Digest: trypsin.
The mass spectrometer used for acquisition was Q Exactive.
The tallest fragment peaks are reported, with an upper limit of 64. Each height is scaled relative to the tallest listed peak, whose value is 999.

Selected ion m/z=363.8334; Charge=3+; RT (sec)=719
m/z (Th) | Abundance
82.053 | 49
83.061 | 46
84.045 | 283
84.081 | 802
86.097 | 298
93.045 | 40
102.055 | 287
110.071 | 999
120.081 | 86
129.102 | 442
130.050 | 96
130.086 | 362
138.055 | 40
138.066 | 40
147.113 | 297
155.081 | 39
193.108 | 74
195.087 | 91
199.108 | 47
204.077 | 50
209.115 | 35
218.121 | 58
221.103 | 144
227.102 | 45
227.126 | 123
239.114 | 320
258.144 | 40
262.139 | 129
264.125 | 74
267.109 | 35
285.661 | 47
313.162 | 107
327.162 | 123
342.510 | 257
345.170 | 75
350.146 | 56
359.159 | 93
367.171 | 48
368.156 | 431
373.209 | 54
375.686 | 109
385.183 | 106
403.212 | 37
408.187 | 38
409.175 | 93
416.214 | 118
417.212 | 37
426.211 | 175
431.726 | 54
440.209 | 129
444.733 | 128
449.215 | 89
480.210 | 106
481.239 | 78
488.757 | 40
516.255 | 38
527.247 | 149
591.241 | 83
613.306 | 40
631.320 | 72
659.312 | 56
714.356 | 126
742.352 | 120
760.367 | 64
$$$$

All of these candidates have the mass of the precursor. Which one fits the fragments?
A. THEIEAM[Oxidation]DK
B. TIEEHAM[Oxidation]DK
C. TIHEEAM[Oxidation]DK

A, that is, THEIEAM[Oxidation]DK. For the b and y ions, the match counts are 7 for A, 4 for B and 5 for C.

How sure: 99%
Ion assignments:
110.071,immonium H
84.081,immonium K-NH3
129.102,y1-H2O
368.156,b3
130.086,y1-NH3
239.114,b2
86.097,immonium L/I
147.113,y1
102.055,immonium E
84.045,immonium E-H2O
221.103,b2-H2O
262.139,y2
416.214,y4-CH4SO
480.210,y4
409.175,y3
591.241,y5-H2O
481.239,b4
350.146,b3-H2O